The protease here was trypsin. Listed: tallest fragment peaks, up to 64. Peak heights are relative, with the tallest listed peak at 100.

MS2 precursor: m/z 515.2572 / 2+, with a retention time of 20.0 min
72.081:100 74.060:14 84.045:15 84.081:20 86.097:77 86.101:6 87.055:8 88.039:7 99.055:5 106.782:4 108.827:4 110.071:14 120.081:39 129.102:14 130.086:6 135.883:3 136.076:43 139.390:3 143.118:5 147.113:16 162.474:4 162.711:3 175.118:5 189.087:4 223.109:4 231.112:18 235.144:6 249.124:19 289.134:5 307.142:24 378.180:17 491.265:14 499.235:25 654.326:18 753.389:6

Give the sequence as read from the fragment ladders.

Precursor: m/z 515.2572; charge: 2+; neutral mass: 1028.500 Da.

y ladder, starting at 19.018 for water plus a proton, read from the C-terminus:
y1 147.113: +128.095 = K
y2 307.142: +160.029 = C(+57.02)
y3 378.180: +71.038 = A
y4 491.265: +113.085 = L/I
y5 654.326: +163.061 = Y
y6 753.389: +99.063 = V
Difference between MH+ and the last y ion: 276.12 = a mass that would fit E + F

Together the steps give <276.12>VYLAC[+57.0215]K, with each open stretch written as its mass. Leu and Ile weigh the same, so both are written L.

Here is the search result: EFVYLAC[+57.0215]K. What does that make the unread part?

- EF: calculated 276.111, observed 276.12
Peptide mass: 1028.500 Da (calculated).

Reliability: firm
What each peak is:
Imm-V	72.081
Imm-L/I	86.097
Imm-Y	136.076
Imm-F	120.081
y2	307.142
Imm-K-NH3	84.081
a2	249.124
y5	654.326
y3	378.180
y1	147.113
Imm-E-H2O	84.045
y4	491.265
y1-H2O	129.102
y1-NH3	130.086
y6	753.389
y2-H2O	289.134